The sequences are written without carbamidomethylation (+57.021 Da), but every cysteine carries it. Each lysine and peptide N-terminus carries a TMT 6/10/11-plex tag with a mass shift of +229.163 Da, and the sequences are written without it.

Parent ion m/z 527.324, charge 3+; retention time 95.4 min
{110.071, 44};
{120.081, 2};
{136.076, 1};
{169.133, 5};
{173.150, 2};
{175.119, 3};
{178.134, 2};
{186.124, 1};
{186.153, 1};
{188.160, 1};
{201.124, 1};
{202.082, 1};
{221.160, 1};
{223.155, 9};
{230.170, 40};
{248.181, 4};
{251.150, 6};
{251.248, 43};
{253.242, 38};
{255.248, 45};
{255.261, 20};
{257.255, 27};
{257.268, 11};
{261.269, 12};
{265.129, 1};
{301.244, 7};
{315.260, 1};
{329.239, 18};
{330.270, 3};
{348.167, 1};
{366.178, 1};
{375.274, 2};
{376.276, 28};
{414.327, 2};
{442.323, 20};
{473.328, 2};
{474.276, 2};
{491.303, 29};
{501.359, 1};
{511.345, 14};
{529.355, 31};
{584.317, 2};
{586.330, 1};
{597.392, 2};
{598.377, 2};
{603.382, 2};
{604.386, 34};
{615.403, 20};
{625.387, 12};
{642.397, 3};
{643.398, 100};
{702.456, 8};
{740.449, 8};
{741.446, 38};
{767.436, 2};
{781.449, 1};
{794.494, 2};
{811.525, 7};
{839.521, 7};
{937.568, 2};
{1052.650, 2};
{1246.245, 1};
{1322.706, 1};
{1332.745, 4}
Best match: VLSNPVHLDK
Conf.: 99%
Modifications: only the fixed ones
Chemical formula: C66[13C]8H124N16[15N]2O19
Intensity explained: 65%
Cleavages seen: 9 of 9
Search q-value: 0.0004
Protein: Cytochrome P450 4V2 (A0A3Q2E6G6)
Neutral mass: 1578.950 Da
Order not fixed by the main ion series: none
Peak annotations: 110.071 (imm(H)) | 201.124 (internal-LS) | 202.082 (internal-SN) | 223.155 (internal-HL-CO) | 230.170 (whole tag) | 251.150 (internal-HL) | 301.244 (a1) | 329.239 (b1) | 366.178 (internal-HLD) | 376.276 (y1) | 414.327 (a2) | 442.323 (b2) | 474.276 (y2-NH3) | 491.303 (y2) | 501.359 (a3) | 511.345 (b3-H2O) | 529.355 (b3) | 604.386 (y3) | 615.403 (a4) | 625.387 (b4-H2O) | 643.398 (b4) | 740.449 (b5) | 741.446 (y4) | 811.525 (a6) | 839.521 (b6) | 937.568 (y6)

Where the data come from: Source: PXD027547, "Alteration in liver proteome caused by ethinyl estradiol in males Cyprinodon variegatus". The analysed material came from Cyprinodon variegatus. Sample details: run type: fraction series; material: liver; sex: male; TMT mix: 5 ethinyl estradiol 100 ng/L pools and 5 solvent control (DMSO) pools; time: 7 days exposure. Proteolysis was carried out with trypsin. Instrument: LTQ Orbitrap Elite.